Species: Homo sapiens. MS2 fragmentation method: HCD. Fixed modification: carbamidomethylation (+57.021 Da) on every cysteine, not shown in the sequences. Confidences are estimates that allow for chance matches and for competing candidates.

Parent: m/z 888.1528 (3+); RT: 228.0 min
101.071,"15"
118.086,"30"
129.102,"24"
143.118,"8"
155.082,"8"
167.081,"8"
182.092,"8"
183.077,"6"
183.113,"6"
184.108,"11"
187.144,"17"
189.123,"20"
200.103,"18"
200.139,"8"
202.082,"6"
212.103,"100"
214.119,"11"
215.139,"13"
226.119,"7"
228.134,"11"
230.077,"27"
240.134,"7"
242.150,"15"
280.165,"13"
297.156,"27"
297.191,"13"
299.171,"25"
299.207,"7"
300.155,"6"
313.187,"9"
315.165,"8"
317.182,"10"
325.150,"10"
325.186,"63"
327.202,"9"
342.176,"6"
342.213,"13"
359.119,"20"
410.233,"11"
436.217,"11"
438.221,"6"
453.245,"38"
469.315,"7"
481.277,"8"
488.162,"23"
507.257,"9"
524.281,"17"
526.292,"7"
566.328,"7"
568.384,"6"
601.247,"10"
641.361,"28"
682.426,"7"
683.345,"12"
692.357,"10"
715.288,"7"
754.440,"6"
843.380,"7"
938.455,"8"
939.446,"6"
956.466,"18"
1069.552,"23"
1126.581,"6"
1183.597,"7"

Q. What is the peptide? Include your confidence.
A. {"NDEELNKLLGGVTIAQGGVLPNIQAV": 0.99}

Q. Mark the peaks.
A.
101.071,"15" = immonium Q
118.086,"30" = y1
129.102,"24" = n/a
143.118,"8" = n/a
155.082,"8" = n/a
167.081,"8" = n/a
182.092,"8" = n/a
183.077,"6" = n/a
183.113,"6" = n/a
184.108,"11" = n/a
187.144,"17" = n/a
189.123,"20" = y2
200.103,"18" = n/a
200.139,"8" = n/a
202.082,"6" = a2
212.103,"100" = n/a
214.119,"11" = internal GGV
215.139,"13" = n/a
226.119,"7" = n/a
228.134,"11" = internal LGG
230.077,"27" = b2
240.134,"7" = n/a
242.150,"15" = n/a
280.165,"13" = n/a
297.156,"27" = n/a
297.191,"13" = n/a
299.171,"25" = y3-H2O
299.207,"7" = n/a
300.155,"6" = y3-NH3
313.187,"9" = internal IAQ
315.165,"8" = internal GGVT
317.182,"10" = y3
325.150,"10" = n/a
325.186,"63" = internal LPN
327.202,"9" = internal LGGV
342.176,"6" = internal QGGV
342.213,"13" = n/a
359.119,"20" = b3
410.233,"11" = n/a
436.217,"11" = n/a
438.221,"6" = n/a
453.245,"38" = internal PNIQ
469.315,"7" = internal LNKL
481.277,"8" = n/a
488.162,"23" = b4
507.257,"9" = n/a
524.281,"17" = internal PNIQA
526.292,"7" = n/a
566.328,"7" = n/a
568.384,"6" = n/a
601.247,"10" = b5
641.361,"28" = y6
682.426,"7" = n/a
683.345,"12" = n/a
692.357,"10" = b13^2
715.288,"7" = b6
754.440,"6" = y7
843.380,"7" = b7
938.455,"8" = b8-H2O
939.446,"6" = b8-NH3
956.466,"18" = b8
1069.552,"23" = b9
1126.581,"6" = b10
1183.597,"7" = b11

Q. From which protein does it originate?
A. Histone H2A type 1-A (H2AC1, Q96QV6), residues 90 to 115 (other genes whose proteins hold it: 2).

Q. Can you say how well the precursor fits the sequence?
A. Calculation gives m/z 888.1519, hence an error of +1.1 ppm.